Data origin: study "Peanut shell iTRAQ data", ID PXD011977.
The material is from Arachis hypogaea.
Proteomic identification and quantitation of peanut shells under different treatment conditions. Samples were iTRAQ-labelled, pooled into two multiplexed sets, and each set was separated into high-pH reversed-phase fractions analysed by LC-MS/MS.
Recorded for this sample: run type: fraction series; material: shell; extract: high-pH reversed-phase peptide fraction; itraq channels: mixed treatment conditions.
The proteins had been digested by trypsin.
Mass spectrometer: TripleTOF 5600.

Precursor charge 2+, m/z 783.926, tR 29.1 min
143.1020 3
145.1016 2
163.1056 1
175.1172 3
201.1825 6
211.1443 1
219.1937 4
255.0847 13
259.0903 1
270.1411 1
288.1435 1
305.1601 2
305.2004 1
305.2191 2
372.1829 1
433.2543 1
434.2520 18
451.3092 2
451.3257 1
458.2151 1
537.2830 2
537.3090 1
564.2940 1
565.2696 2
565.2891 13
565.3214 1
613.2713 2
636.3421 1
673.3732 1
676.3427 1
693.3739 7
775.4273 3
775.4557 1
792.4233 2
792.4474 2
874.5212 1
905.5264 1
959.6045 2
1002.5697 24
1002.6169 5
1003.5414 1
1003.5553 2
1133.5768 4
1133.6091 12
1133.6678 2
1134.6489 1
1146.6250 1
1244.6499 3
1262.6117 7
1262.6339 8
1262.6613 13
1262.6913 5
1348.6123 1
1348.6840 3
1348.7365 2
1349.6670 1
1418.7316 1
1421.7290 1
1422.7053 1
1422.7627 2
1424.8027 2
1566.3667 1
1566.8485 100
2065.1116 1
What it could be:
* [+304.2054]-EMPIVGGSGLFR (fair, 70%)
* [+304.2054]-EMPIVGGTGVFR (speculative, 20%)
Annotated peaks, taking the likeliest candidate: {"175.1172": "y1", "305.1601": "y2-NH3", "434.2520": "b1", "537.3090": "a2", "565.2891": "b2", "636.3421": "y6", "676.3427": "y7-NH3", "693.3739": "y7", "775.4273": "b4", "792.4474": "y8", "905.5264": "y9", "1002.5697": "y10", "1133.6091": "y11", "1566.8485": "prec"}